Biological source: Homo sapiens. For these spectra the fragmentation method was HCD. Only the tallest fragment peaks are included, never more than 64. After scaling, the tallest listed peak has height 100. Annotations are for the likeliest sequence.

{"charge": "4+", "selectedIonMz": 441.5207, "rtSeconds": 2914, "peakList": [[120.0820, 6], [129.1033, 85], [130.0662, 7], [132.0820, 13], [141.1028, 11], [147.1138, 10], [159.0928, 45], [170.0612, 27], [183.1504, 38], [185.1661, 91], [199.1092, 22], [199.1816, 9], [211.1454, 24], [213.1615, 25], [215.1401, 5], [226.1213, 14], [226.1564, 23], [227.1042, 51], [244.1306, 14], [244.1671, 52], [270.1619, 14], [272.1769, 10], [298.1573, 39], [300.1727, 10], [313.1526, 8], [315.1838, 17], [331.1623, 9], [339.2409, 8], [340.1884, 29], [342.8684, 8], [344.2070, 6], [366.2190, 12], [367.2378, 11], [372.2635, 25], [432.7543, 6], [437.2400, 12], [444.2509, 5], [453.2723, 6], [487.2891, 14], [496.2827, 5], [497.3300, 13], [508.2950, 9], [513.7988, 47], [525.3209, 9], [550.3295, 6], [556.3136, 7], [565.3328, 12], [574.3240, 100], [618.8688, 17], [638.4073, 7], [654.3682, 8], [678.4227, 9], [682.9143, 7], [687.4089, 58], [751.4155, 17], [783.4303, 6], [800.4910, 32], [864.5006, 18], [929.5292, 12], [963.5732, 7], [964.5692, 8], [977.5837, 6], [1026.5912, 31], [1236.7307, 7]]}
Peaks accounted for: 147.1138 (y1 +K) | 244.1671 (y2 +P) | 372.2635 (y3 +K) | 487.2891 (y4 +D) | 574.3240 (y5 +S) | 687.4089 (y6 +L) | 344.2070 (y6++) | 800.4910 (y7 +L) | 929.5292 (y8 +E) | 1026.5912 (y9 +P) | 513.7988 (y9++) | 342.8684 (y9+++) | 1236.7307 (y11 +PL) | 618.8688 (y11++) | 682.9143 (y12++ +K) | 213.1615 (b2 +VL) | 963.5732 (b8) | 129.1033 (y1-H2O) | 226.1564 (y2-H2O) | 556.3136 (y5-H2O) | 185.1661 (a2) | 183.1504 (internal PL-CO) | 199.1092 (internal PE-CO) | 211.1454 (internal PL) | 227.1042 (internal PE) | 244.1306 (internal DK) | 272.1769 (internal LW-CO) | 300.1727 (internal LW) | 313.1526 (internal SDK-H2O) | 315.1838 (internal WK) | 331.1623 (internal SDK) | 339.2409 (internal KPL) | 340.1884 (internal LPE) | 437.2400 (internal PLPE) | 444.2509 (internal LSDK) | 453.2723 (internal LPEL) | 525.3209 (internal LWKP) | 550.3295 (internal PLPEL) | 159.0928 (imm(W)) | 964.5692 (b8 isotope)
Assignment: VLWKPLPELLSDKPK
Match probability: 99%
Could also be: none in contention
Precursor mass error: +8.2 ppm | Explained intensity: 78% | Organism: Homo sapiens | Observed mass: 1762.054 Da | Stretches of unproven order: V1-L2, P5-L6